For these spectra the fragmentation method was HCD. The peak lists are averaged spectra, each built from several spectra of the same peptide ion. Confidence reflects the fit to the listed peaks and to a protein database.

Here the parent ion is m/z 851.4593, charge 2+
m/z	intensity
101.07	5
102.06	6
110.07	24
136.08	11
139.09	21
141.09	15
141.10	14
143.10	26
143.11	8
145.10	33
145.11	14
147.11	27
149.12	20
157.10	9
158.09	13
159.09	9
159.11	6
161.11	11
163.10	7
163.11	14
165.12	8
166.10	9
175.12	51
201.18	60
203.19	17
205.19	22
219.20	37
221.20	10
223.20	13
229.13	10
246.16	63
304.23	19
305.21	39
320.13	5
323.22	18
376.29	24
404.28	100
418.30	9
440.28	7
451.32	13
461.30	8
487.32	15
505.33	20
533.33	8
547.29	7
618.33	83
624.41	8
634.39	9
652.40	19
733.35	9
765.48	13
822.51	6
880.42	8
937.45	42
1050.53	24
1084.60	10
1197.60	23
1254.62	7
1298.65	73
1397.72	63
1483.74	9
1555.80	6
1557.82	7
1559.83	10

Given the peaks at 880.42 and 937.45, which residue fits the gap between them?
Here the gap is 57.03, a match for glycine (G) with its residue mass of 57.02.

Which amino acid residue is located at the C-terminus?
R = arginine.

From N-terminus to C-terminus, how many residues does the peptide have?
It contains 13 residues.

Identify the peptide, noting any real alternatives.
(itraq8)-VTFLGFDAATEAR
Posterior probability: 99%

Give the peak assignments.
m/z 102.06: imm E
m/z 158.09: y(1)-NH3
m/z 175.12: y(1)
m/z 229.13: y(2)-NH3
m/z 246.16: y(2)
m/z 305.21: cleaved tag
m/z 320.13: int(GFD)
m/z 376.29: a(1)
m/z 404.28: b(1)
m/z 487.32: b(2)-H2O
m/z 505.33: b(2)
m/z 547.29: y(5)
m/z 618.33: y(6)
m/z 624.41: a(3)
m/z 634.39: b(3)-H2O
m/z 652.40: b(3)
m/z 733.35: y(7)
m/z 765.48: b(4)
m/z 822.51: b(5)
m/z 880.42: y(8)
m/z 937.45: y(9)
m/z 1050.53: y(10)
m/z 1084.60: b(7)
m/z 1197.60: y(11)
m/z 1298.65: y(12)

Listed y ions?
y1, y2, y5, y6, y7, y8, y9, y10, y11 and y12.

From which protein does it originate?
UPF0304 protein YfbU (yfbU, P0A8W8), residues 90 to 102.

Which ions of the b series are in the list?
b1, b2, b3, b4, b5 and b7.